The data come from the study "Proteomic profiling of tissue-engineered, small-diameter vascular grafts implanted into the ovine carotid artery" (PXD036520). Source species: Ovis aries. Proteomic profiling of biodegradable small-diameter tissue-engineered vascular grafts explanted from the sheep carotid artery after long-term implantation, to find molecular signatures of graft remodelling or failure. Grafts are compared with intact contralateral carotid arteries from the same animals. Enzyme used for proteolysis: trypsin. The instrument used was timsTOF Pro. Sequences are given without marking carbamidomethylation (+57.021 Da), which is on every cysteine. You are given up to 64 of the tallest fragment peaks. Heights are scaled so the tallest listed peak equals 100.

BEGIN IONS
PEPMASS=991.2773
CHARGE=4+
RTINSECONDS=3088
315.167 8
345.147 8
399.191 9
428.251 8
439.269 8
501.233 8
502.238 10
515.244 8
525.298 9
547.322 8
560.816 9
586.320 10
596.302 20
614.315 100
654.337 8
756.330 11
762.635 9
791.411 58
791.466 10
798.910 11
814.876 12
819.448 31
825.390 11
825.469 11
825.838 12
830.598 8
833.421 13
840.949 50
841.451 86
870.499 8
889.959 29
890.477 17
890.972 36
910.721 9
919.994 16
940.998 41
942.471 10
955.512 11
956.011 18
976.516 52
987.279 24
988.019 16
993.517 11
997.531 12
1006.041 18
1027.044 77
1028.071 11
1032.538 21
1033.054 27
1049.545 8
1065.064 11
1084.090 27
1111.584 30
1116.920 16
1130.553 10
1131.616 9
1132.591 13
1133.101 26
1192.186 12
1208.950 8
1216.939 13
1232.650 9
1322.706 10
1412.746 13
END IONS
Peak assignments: 315.17: b4; 428.25: INIS internal; 501.23: b6; 586.32: a7; 596.30: b7-H2O; 614.32: b7; 791.41: y13++; 840.95: y14++; 841.45: y14++ isotope; 890.48: y15++; 890.97: y15++ isotope; 941.00: y16++; 976.52: y17++; 1027.04: y18++; 1116.92: y30+++; 1131.62: y20-NH3++; 1412.75: y25++
Peptide matches:
#1 VGSAADIPINISETDLSLLTATVVPPSGREEPCLLK[+43.0058]R (0.35)
#2 something unlisted (0.65)
Observed mass: 3961.080 Da